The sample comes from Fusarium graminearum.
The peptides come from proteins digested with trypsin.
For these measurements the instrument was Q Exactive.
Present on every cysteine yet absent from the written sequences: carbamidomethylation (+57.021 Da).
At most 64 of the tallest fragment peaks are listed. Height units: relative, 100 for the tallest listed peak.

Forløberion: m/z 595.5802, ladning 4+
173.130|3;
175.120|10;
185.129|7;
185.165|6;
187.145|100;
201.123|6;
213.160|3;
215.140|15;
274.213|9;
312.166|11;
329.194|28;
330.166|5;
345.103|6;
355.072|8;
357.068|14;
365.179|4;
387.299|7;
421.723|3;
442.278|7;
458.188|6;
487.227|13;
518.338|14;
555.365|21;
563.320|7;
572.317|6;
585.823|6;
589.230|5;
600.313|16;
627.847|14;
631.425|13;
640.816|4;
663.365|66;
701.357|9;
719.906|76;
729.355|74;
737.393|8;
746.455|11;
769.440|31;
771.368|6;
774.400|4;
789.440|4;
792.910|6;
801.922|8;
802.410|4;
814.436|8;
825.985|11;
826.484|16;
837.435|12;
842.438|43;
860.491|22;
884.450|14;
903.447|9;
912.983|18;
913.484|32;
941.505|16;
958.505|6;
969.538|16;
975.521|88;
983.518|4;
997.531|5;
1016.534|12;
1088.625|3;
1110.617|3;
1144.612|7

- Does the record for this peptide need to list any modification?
  Nope.

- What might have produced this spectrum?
  #1 TRDNLEIVLAERPTTDIIPGR 0.99

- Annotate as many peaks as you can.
  175.120 -> y1 | 185.129 -> int. LA | 185.165 -> int. IV-CO | 213.160 -> int. IV | 312.166 -> y3-NH3 | 329.194 -> y3 | 330.166 -> int. TDI | 365.179 -> b6++ | 421.723 -> b7++ | 442.278 -> y4 | 487.227 -> b4 | 555.365 -> y5 | 563.320 -> b10++ | 572.317 -> a5 | 600.313 -> b5 | 627.847 -> b11++ | 663.365 -> y12++ | 701.357 -> a6 | 719.906 -> y13++ | 729.355 -> b6 | 769.440 -> y14++ | 825.985 -> y15++ | 826.484 -> y15++ 13C | 842.438 -> b7 | 912.983 -> b16++ | 913.484 -> b16++ 13C | 941.505 -> b8 | 969.538 -> y9

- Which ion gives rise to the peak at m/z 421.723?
  The peak at m/z 421.723 comes from b7++, that is, the first 7 residues (TRDNLEI), charge 2+.